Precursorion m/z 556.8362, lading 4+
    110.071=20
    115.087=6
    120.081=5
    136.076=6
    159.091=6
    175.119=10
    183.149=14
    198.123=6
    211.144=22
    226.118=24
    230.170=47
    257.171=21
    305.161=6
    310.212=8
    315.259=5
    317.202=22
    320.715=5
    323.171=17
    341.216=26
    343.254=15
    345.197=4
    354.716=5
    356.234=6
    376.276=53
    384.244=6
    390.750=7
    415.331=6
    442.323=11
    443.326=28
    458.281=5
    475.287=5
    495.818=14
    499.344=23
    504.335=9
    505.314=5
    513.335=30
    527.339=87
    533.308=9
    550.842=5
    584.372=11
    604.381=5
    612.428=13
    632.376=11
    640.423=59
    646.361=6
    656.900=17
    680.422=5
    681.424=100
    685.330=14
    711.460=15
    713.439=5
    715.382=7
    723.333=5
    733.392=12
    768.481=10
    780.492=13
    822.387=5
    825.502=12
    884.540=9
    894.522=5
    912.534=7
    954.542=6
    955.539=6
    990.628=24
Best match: [+229.1629]-SPLLAGGSPPQPIVPAHK[+229.1629], 0.99
Molecular formula: C97[13C]8H172N24[15N]2O26; Explained intensity: 76%; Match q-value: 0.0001; Measured neutral mass: 2223.316 Da; Order not fixed by the main ion series: P2-L3, P9-Q11, P12-I13
Ions assigned:
- 110.07: imm H
- 183.15: internal PL-28
- 198.12: internal PQ-28
- 211.14: internal PL
- 226.12: internal PQ
- 230.17: cleaved tag
- 257.17: y2^2
- 310.21: internal PIV
- 317.20: b1
- 323.17: internal PPQ
- 341.22: y4^2
- 376.28: y1
- 390.75: y5^2
- 495.82: y7^2
- 499.34: a3
- 513.34: y2
- 527.34: b3
- 533.31: internal PPQPI
- 584.37: y3
- 612.43: a4
- 632.38: internal PPQPIV
- 640.42: b4
- 656.90: y10^2
- 681.42: y4
- 711.46: b5
- 768.48: b6
- 780.49: y5
- 825.50: b7
- 884.54: a8
- 894.52: b8-18
- 912.53: b8
- 990.63: y7

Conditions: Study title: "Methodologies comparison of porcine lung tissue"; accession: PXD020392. Source species: Sus scrofa domesticus. Experimental condition: material: lung tissue; tmt mix: control and hydrogen sulfide inhalation lung samples; fraction: fraction 4. Digestion protease: trypsin. Measured on Orbitrap Fusion Lumos (HCD).